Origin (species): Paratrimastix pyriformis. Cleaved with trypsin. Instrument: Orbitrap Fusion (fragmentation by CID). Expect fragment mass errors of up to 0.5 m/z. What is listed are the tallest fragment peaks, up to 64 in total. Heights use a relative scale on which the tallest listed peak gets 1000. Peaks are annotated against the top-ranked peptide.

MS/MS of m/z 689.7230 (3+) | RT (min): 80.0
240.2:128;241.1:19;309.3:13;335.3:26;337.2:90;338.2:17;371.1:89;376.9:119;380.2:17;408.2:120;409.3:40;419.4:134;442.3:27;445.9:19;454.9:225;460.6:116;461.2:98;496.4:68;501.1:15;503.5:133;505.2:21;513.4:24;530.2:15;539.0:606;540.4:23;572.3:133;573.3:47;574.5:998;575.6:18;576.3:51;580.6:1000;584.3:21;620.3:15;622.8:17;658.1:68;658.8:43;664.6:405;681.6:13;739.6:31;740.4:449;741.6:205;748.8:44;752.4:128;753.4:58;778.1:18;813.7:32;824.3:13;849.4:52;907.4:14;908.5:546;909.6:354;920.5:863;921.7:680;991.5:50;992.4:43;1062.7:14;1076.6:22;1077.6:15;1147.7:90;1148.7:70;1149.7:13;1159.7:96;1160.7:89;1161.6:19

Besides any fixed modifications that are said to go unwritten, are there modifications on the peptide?
Yes, this peptide has a TMT 6/10/11-plex tag on the N-terminus.

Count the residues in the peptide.
The peptide has 21 residues.

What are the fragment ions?
y3	371.1
y4	442.3
y5	513.4
y6	584.3
y8	752.4
y8^2	376.9
y10	920.5
y10^2	460.6
y11	991.5
y11^2	496.4
y13	1159.7
y13^2	580.6
y15^2	664.6
b4	572.3
b6	740.4
b7^2	419.4
b8	908.5
b8^2	454.9
b9^2	503.5
b10	1076.6
b10^2	539.0
b11	1147.7
b11^2	574.5
b17^2	813.7
b4 iso1	573.3
b6 iso1	741.6
y8 iso1	753.4
b8 iso1	909.6
b10 iso1	1077.6
b11 iso1	1148.7
y13 iso1	1160.7

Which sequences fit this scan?
(tmt)-EAAAPAPAPAAPAPAAAAPVR
Confidence: 99%
Other candidates: nothing close